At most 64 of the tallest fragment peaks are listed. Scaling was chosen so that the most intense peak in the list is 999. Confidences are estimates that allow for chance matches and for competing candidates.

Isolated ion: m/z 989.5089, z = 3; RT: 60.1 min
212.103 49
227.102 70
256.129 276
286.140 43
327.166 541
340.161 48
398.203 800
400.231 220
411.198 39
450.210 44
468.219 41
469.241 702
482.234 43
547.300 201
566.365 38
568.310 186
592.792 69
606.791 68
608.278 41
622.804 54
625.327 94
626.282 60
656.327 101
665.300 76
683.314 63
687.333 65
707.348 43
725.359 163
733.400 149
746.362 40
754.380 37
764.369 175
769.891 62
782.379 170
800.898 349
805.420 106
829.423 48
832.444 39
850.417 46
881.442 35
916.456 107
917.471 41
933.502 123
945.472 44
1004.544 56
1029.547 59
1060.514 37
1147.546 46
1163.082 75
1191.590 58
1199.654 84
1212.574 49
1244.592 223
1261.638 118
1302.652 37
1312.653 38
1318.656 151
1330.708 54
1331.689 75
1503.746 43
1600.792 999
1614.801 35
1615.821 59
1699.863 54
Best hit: GLDISNVKH(+57.02)VINFDLPSDIEEYVHR
ID confidence: 15%
Other candidates: GLDISNVK(+57.02)HVINFDLPSDIEEYVHR (15%); another sequence or form (70%)
Positional isomers that this scan does not fully resolve.
Neutral mass: 2965.505 Da
Fragment annotation (best match):
mz,ion
1244.59,y10
805.42,b14++
622.80,y10++
1330.71,b12-NH3
1147.55,y9
945.47,y7
286.14,b3
1060.51,y8

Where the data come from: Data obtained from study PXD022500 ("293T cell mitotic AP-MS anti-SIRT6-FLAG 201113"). Organism: Homo sapiens. Proteolytic enzyme: trypsin. The instrument was Q Exactive HF, and the fragmentation method was HCD.